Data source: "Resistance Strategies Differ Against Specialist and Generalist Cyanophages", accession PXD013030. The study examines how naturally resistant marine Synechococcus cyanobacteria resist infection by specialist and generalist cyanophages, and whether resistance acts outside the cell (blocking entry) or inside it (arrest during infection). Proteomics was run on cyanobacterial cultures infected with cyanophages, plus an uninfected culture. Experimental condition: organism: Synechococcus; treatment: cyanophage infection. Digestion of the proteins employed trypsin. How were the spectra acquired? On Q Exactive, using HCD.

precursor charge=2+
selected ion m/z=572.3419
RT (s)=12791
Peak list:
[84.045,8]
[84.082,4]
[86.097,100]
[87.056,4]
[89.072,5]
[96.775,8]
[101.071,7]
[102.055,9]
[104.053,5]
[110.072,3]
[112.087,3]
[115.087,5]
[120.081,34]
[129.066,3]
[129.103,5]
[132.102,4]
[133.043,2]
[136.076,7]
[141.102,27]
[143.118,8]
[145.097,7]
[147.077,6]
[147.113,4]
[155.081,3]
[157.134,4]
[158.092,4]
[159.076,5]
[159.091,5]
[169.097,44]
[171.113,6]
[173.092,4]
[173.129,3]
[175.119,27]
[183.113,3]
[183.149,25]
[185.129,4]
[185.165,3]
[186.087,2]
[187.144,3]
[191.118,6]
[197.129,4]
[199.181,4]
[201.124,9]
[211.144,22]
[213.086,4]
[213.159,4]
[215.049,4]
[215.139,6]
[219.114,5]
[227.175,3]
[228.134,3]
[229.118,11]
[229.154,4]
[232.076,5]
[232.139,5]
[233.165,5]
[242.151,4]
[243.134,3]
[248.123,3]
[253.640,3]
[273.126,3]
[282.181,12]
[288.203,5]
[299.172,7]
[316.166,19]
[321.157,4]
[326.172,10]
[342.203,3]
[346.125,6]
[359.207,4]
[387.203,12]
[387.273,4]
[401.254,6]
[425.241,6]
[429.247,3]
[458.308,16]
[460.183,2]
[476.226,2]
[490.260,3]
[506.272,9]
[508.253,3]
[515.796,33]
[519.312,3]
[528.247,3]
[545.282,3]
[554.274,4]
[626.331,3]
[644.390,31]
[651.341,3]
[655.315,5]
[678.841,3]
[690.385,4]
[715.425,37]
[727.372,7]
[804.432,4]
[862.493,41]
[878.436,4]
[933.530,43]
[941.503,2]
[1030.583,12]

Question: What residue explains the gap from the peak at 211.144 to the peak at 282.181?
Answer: The difference is 71.037, which corresponds to alanine (A), residue mass 71.037.

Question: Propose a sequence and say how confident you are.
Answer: LPAFAWAVLR
How sure: 0.99
Close rivals: none

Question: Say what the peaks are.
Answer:
mz,ion
86.10,imm. L/I
112.09,imm. R-NH3
120.08,imm. F
141.10,internal PA-CO
143.12,internal AV-CO
158.09,y1-NH3+
159.09,imm. W
169.10,internal PA
171.11,internal AV
175.12,y1+
183.15,a2+
185.17,internal VL-CO
191.12,internal AF-CO
211.14,b2+
213.16,internal VL
219.11,internal AF
282.18,b3+
288.20,y2+
316.17,internal PAF
387.20,internal PAFA
387.27,y3+
401.25,a4+
429.25,b4+
458.31,y4+
476.23,internal AFAW
515.80,y9++
644.39,y5+
715.43,y6+
862.49,y7+
933.53,y8+
1030.58,y9+

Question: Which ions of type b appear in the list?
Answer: b2, b3 and b4.

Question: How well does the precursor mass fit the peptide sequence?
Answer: Since the calculated m/z is 572.3373, the error works out to +8.0 ppm.